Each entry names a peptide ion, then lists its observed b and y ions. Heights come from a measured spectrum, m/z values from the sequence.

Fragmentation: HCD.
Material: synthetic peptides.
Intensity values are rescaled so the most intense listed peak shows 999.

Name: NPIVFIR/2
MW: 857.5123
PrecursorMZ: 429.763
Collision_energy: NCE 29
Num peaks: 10
175.119 130 y1+
212.103 80 b2+
288.203 210 y2+
325.187 180 b3+
372.742 450 y6++
424.255 20 b4+
435.271 849 y3+
534.340 999 y4+
647.424 400 y5+
744.477 60 y6+

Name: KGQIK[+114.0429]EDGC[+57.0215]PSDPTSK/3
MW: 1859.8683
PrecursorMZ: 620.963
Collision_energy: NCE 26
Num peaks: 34
147.113 10 y1+
234.145 20 y2+
314.182 30 b3+
335.206 10 b5++
366.182 350 y7++
427.266 150 b4+
432.245 320 y4+
446.197 60 y8++
457.241 70 b7++
474.708 10 y9++
485.751 50 b8++
547.272 30 y5+
565.767 390 b9++
596.743 10 y11++
614.293 30 b10++
634.304 50 y6+
657.809 20 b11++
669.404 40 b5+
715.322 270 b12++
717.812 50 y12++
731.357 999 y7+
774.354 20 y13++
798.447 40 b6+
814.373 20 b14++
838.383 10 y14++
857.889 20 b15++
866.894 70 y15++
891.388 40 y8+
913.474 70 b7+
948.409 60 y9+
970.495 40 b8+
1063.436 30 y10+
1130.526 160 b9+
1192.479 20 y11+

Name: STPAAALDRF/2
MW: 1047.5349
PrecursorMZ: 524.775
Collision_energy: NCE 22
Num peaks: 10
166.086 20 y1+
189.087 50 b2+
428.214 10 b5+
430.735 999 y8++
437.214 10 y3+
550.298 20 y4+
621.336 40 y5+
692.373 40 y6+
763.410 10 y7+
860.462 80 y8+

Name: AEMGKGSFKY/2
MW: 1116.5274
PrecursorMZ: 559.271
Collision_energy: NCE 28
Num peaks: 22
182.081 290 y1+
201.087 999 b2+
310.176 210 y2+
332.127 70 b3+
365.200 20 y6++
389.149 50 b4+
393.711 40 y7++
457.245 50 y3+
459.231 769 y8++
468.734 150 b9++
517.244 40 b5+
523.752 230 y9++
544.277 40 y4+
574.265 40 b6+
601.298 240 y5+
661.297 80 b7+
729.393 80 y6+
786.414 509 y7+
808.366 350 b8+
917.455 699 y8+
936.461 180 b9+
1046.498 30 y9+

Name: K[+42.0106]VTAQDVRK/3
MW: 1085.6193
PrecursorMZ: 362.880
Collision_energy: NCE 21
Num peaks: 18
147.113 20 y1+
201.645 160 y3++
259.158 20 y4++
270.181 110 b2+
285.666 10 b5++
303.214 30 y2+
323.188 60 y5++
358.706 120 y6++
371.229 70 b3+
402.282 80 y3+
409.230 999 y7++
442.266 50 b4+
458.764 300 y8++
470.764 10 b8++
517.309 130 y4+
645.368 60 y5+
685.352 20 b6+
716.405 20 y6+

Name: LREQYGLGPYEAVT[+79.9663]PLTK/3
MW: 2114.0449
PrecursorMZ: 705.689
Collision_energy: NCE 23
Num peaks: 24
147.113 110 y1+
248.160 90 y2+
430.735 100 b7++
458.297 190 y4+
459.246 180 b8++
507.772 70 b9++
527.294 120 b4+
589.304 260 b10++
599.791 999 y10++
628.302 789 y11++
639.311 340 y5+
653.825 500 b11++
689.344 370 b12++
690.357 220 b5+
738.380 490 y6+
738.878 90 b13++
747.378 210 b6+
809.417 869 y7+
860.462 869 b7+
917.484 899 b8+
938.459 350 y8+
1101.523 130 y9+
1198.576 220 y10+
1255.597 100 y11+

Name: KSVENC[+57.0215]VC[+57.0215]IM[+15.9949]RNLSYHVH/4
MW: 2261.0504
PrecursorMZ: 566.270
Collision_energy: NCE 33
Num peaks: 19
156.077 999 y1+
216.134 20 b2+
255.145 190 y2+
279.648 70 b5++
315.203 60 b3+
359.663 50 b6++
392.204 60 y3+
444.245 80 b4+
513.267 20 y8++
555.267 50 y4+
558.288 80 b5+
586.785 40 y9++
642.299 40 y5+
643.327 60 y10++
718.319 100 b6+
723.342 140 y11++
754.344 20 b12++
772.877 20 y12++
817.387 20 b7+

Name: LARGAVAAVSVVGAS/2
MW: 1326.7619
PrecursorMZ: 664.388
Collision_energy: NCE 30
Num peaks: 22
106.050 83 y1+
177.087 222 y2+
234.108 139 y3+
333.177 389 y4+
355.719 278 b8++
405.253 527 b9++
432.245 28 y5+
448.769 916 b10++
469.288 55 b5+
498.303 250 b11++
519.277 55 y6+
547.838 250 b12++
568.357 139 b6+
576.348 166 b13++
611.867 28 b14++
639.394 250 b7+
710.431 527 b8+
809.499 583 b9+
896.531 666 b10+
995.600 999 b11+
1094.668 305 b12+
1151.690 139 b13+

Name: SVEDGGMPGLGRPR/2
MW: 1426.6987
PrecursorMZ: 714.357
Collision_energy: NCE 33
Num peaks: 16
175.119 50 y1+
187.108 130 b2+
272.172 120 y2+
376.730 210 y7++
442.250 40 y8++
485.294 20 y4+
499.272 999 y10++
545.220 40 b6+
556.785 140 y11++
621.306 100 y12++
752.453 190 y7+
940.515 20 y9+
997.536 40 y10+
1112.563 30 y11+
1156.542 40 b12+
1241.606 20 y12+

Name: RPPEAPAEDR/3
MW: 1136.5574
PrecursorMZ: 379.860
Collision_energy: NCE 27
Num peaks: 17
175.119 190 y1+
176.111 40 b3++
240.632 40 b4++
254.161 190 b2+
276.150 40 b5++
290.146 150 y2+
294.143 879 y5++
324.677 50 b6++
329.661 30 y6++
351.214 10 b3+
419.188 280 y3+
480.257 999 b4+
490.226 649 y4+
491.235 130 y9++
551.294 659 b5+
587.278 779 y5+
658.315 60 y6+

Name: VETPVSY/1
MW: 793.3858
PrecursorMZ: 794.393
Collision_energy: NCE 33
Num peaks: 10
182.081 70 y1+
229.118 470 b2+
269.113 549 y2+
330.166 250 b3+
368.182 90 y3+
427.219 100 b4+
465.234 999 y4+
526.287 60 b5+
566.282 270 y5+
613.319 40 b6+